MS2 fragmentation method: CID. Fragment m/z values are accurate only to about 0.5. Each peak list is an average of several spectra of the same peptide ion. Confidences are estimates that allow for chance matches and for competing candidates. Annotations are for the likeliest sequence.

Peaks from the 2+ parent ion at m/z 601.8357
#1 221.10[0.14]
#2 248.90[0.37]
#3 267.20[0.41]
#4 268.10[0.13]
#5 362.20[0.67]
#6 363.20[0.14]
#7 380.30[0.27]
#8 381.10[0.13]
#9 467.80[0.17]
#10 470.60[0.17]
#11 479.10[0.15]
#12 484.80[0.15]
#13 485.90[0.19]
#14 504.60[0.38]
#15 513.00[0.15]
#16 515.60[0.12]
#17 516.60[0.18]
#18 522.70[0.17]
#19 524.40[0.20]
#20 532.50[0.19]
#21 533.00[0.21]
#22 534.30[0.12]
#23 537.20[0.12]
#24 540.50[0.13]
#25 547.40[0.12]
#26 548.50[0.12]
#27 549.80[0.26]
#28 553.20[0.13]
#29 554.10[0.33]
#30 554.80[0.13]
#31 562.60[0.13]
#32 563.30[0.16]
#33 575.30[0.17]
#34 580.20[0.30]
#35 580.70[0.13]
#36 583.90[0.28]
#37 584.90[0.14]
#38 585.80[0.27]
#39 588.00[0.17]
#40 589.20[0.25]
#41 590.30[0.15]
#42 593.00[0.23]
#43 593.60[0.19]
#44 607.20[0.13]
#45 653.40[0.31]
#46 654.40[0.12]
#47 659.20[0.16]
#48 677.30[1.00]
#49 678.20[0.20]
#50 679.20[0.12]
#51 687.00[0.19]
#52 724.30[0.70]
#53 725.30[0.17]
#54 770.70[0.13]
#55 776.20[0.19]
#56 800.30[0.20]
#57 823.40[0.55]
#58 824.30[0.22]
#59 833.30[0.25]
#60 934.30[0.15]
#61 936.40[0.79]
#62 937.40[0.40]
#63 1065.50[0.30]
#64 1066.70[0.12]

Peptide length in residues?
The peptide has 10 residues.

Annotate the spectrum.
m/z 653.40: y5
m/z 724.30: y6
m/z 823.40: y7
m/z 936.40: y8
m/z 1065.50: y9
m/z 267.20: b2
m/z 479.10: b4
m/z 800.30: b7
m/z 248.90: b2-H2O
m/z 362.20: b3-H2O
m/z 593.00: prec-H2O++
m/z 363.20: b3-H2O M+1
m/z 654.40: y5 M+1
m/z 725.30: y6 M+1
m/z 824.30: y7 M+1
m/z 937.40: y8 M+1
m/z 1066.70: y9 M+1

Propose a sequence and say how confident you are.
HEIVAHLVER (99%)

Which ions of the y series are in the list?
y5, y6, y7, y8 and y9.

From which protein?
Ribose-5-phosphate isomerase B (rpiB, P37351), residues 17 to 26.